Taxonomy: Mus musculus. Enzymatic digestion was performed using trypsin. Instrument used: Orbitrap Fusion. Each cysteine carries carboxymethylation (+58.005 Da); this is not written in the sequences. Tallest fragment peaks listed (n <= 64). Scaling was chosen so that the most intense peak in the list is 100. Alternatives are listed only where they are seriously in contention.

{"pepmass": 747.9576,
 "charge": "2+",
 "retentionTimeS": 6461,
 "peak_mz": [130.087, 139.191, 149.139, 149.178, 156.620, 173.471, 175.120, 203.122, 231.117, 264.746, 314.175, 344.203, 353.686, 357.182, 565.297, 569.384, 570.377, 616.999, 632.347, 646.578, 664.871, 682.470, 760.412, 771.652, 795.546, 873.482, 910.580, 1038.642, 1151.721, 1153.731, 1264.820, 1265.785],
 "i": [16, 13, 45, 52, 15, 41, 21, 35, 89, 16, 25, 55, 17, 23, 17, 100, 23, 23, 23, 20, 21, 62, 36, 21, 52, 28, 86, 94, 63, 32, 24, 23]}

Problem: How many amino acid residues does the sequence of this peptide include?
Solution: 13 residues in total.

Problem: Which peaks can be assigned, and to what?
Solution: 175.120 -> y1 +R, 569.384 -> y5, 682.470 -> y6 +L, 795.546 -> y7 +L, 910.580 -> y8 +D, 1038.642 -> y9 +Q, 1151.721 -> y10 +L, 1264.820 -> y11 +I, 231.117 -> b2 +MV, 344.203 -> b3 +I, 203.122 -> a2, 357.182 -> internal LQD

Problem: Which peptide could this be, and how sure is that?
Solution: MVILQDLLPALIR (near certain)